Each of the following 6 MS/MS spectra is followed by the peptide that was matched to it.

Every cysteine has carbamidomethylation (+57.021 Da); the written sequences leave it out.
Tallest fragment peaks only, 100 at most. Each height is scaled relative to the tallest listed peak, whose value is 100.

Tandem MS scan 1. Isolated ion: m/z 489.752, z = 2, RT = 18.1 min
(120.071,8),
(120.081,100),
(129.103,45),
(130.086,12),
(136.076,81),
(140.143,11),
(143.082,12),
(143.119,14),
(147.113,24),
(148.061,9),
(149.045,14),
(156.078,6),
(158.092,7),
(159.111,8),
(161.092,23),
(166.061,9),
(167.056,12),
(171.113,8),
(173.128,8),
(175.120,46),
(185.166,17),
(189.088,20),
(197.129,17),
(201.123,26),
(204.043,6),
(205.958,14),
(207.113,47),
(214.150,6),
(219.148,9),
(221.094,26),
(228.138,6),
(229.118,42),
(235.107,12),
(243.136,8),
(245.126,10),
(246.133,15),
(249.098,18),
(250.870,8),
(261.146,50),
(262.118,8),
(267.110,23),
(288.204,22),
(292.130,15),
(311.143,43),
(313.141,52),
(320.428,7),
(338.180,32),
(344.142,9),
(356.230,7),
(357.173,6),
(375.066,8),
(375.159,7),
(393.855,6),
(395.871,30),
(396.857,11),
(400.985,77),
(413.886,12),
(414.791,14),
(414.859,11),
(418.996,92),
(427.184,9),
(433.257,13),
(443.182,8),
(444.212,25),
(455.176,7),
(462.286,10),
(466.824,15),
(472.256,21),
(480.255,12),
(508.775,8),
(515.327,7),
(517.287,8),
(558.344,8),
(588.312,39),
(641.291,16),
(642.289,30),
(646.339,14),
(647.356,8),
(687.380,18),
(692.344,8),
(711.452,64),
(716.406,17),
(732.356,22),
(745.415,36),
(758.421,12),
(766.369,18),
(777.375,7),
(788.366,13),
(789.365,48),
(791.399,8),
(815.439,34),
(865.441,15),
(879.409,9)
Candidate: YGAVANDIR (prob. 90%)
Matched peaks: 136.08 immonium Y, 158.09 y1-NH3, 175.12 y1, 221.09 b2, 288.20 y2, 292.13 b3, 588.31 y5, 687.38 y6, 758.42 y7, 815.44 y8

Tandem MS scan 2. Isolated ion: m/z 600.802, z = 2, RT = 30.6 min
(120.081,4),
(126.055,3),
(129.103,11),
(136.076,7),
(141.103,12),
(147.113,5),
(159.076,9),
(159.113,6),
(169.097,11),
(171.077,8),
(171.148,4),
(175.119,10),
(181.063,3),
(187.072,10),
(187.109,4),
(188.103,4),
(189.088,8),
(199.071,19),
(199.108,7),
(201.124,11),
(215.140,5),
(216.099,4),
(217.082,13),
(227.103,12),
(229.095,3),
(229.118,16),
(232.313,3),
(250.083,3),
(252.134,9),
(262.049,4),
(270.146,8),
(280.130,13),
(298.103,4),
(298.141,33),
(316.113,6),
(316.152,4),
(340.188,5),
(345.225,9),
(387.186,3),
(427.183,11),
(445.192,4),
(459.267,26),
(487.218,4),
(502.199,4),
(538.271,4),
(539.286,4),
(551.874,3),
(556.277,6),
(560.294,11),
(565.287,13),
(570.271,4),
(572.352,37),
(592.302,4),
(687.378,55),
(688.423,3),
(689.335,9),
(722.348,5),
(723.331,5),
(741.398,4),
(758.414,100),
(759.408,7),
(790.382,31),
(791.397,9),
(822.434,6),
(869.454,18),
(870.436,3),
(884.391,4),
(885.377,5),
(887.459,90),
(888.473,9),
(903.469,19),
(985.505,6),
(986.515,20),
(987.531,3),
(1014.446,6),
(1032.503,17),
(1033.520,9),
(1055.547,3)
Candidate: APELTEAQWR (prob. 95%)
Matched peaks: 141.10 a2, 169.10 b2, 175.12 y1, 270.15 a3, 280.13 b3-H2O, 298.14 b3, 340.19 int(PEL), 387.19 y6-NH3^2, 556.28 y9-H2O^2, 560.29 y4, 565.29 y9^2, 689.34 y5, 790.38 y6, 903.47 y7, 1032.50 y8

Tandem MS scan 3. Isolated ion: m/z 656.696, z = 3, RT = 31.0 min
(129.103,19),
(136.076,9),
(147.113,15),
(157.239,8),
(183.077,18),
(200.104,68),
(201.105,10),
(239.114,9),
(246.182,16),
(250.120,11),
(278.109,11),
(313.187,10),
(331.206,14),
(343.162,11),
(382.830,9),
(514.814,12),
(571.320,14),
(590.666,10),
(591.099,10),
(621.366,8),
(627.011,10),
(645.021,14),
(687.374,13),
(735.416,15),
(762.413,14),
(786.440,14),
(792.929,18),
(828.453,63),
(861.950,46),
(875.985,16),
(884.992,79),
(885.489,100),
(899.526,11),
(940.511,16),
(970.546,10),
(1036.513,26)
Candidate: AQIACLAPDRRVEIEVK (prob. 90%)
Matched peaks: 129.10 y1-H2O, 147.11 y1, 183.08 b2-NH3, 200.10 b2, 201.11 b2 iso1, 246.18 y2, 313.19 b3, 514.81 y8^2, 792.93 y13^2, 828.45 y14^2, 861.95 b15^2, 875.99 y15-H2O^2, 884.99 y15^2, 885.49 y15^2 iso1, 940.51 y16-NH3^2

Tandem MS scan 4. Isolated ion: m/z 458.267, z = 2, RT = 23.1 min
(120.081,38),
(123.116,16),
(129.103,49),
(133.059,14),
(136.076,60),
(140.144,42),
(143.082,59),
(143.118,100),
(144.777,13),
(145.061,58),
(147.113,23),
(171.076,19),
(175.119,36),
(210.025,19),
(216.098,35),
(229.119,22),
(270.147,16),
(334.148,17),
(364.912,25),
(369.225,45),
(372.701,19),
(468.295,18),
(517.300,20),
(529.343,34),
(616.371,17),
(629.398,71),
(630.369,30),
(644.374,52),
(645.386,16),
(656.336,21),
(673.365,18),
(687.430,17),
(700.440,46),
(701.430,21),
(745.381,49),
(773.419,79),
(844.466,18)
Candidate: SGAAGAQLLK (prob. 85%)
Matched peaks: 129.10 y1-H2O, 145.06 b2, 147.11 y1, 216.10 b3, 629.40 y6, 656.34 b8, 700.44 y7

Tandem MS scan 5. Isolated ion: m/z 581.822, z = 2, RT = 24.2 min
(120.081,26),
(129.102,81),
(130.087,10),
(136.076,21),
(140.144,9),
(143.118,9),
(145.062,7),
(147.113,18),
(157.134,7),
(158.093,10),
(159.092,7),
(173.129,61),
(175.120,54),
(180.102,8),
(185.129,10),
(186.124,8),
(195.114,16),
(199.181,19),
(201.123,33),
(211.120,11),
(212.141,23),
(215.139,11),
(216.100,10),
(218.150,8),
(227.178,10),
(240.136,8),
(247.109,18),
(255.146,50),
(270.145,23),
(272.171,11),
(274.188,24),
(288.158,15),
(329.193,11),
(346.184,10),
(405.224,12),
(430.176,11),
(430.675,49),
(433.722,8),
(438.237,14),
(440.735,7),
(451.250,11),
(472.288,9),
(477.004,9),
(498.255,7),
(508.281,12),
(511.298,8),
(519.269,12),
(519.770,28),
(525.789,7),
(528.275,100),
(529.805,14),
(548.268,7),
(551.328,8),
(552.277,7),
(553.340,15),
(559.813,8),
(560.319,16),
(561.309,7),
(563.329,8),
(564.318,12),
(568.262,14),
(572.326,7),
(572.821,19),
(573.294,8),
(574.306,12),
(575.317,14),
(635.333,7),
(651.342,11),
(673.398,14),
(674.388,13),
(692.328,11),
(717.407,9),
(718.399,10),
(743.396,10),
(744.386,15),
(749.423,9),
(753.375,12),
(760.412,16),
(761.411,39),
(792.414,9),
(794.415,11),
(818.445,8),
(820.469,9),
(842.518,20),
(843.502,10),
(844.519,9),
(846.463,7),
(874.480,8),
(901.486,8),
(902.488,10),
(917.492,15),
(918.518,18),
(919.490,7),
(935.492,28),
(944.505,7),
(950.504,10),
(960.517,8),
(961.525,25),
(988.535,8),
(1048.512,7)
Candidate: ARDFLTAAAAR (prob. 90%)
Matched peaks: 120.08 immonium F, 158.09 y1-NH3, 175.12 y1, 211.12 b2-NH3, 560.32 y6, 572.82 parent-H2O^2, 673.40 y7, 820.47 y8, 846.46 b8, 917.49 b9, 935.49 y9, 988.54 b10

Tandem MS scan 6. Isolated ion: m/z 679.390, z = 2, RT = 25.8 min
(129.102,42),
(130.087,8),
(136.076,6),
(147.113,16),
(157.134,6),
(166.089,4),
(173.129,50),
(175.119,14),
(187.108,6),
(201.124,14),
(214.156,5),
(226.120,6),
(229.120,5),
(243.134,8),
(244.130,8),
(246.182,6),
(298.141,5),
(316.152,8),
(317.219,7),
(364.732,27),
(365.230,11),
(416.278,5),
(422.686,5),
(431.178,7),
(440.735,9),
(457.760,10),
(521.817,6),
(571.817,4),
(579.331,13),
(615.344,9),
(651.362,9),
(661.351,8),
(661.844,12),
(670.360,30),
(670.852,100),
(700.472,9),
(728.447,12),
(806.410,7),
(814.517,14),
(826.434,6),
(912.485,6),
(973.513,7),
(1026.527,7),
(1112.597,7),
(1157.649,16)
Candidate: SIDDLNGKVVAVK (prob. 99%)
Matched peaks: 129.10 y1-H2O, 130.09 y1-NH3, 147.11 y1, 173.13 a2, 201.12 b2, 246.18 y2, 298.14 b3-H2O, 316.15 b3, 317.22 y3, 431.18 b4, 521.82 y10^2, 579.33 y11^2, 700.47 y7, 814.52 y8, 1112.60 b11, 1157.65 y11

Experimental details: The digest was prepared with trypsin. The measurements used LTQ Orbitrap Elite as the mass spectrometer and HCD for fragmentation.